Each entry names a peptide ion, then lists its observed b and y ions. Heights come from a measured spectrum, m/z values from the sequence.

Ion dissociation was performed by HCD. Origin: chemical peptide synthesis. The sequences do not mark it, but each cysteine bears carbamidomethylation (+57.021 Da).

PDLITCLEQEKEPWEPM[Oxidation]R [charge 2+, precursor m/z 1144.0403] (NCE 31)
326.17; 100 b3 / 831.38; 70 y6 / 419.21; 55 y3 / 213.09; 40 b2 / 1456.70; 37 b12
439.26; 24 b4 / 960.42; 20 y7 / 700.33; 16 b6 / 942.46; 15 b8 / 1088.52; 15 y8
1199.56; 15 b10 / 1474.66; 15 y11 / 1345.62; 14 y10 / 1038.00; 14 y16++ / 924.92; 13 y14++
175.12; 13 y1 / 540.30; 12 b5 / 1327.66; 12 b11 / 1848.83; 11 y14 / 1217.56; 11 y9
1868.87; 10 b15 / 1070.52; 10 b9 / 813.42; 10 b7 / 548.25; 8 y4 / 1747.78; 8 y13
1587.75; 7 y12 / 981.46; 6 y15++ / 734.33; 5 y5 / 874.39; 3 y13++ / 1095.51; 3 y17++
1739.83; 3 b14 / 322.15; 2 y2

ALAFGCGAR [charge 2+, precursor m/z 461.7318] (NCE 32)
738.34; 100 y7 / 185.13; 63 b2 / 520.23; 61 y5 / 667.30; 60 y6 / 256.17; 16 b3
463.21; 8 y4 / 175.12; 8 y1 / 334.15; 6 y6++ / 303.18; 5 y3 / 851.42; 2 y8
369.67; 1 y7++ / 246.16; 1 y2 / 232.11; 1 y4++

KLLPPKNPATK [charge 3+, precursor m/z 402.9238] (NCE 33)
416.25; 100 y4 / 426.75; 92 y8++ / 248.16; 56 y2 / 755.44; 53 y7 / 147.11; 53 y1
355.27; 43 b3 / 530.29; 40 y5 / 852.49; 26 y8 / 378.22; 25 y7++ / 319.20; 20 y3
452.32; 19 b4 / 658.39; 16 y6 / 208.63; 14 y4++ / 339.24; 10 b6++ / 242.19; 8 b2
677.47; 6 b6 / 549.38; 4 b5 / 483.29; 3 y9++

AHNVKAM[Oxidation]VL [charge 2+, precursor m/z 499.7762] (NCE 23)
209.10; 100 b2 / 434.23; 88 b8++ / 790.45; 56 y7 / 464.26; 47 y8++ / 384.69; 16 b7++
323.15; 13 b3 / 422.21; 11 b4 / 676.41; 10 y6 / 577.34; 9 y5 / 231.17; 8 y2
768.38; 6 b7 / 449.24; 3 y4 / 550.31; 3 b5 / 132.10; 3 y1 / 378.21; 2 y3
621.35; 2 b6 / 867.45; 2 b8 / 311.18; 1 b6++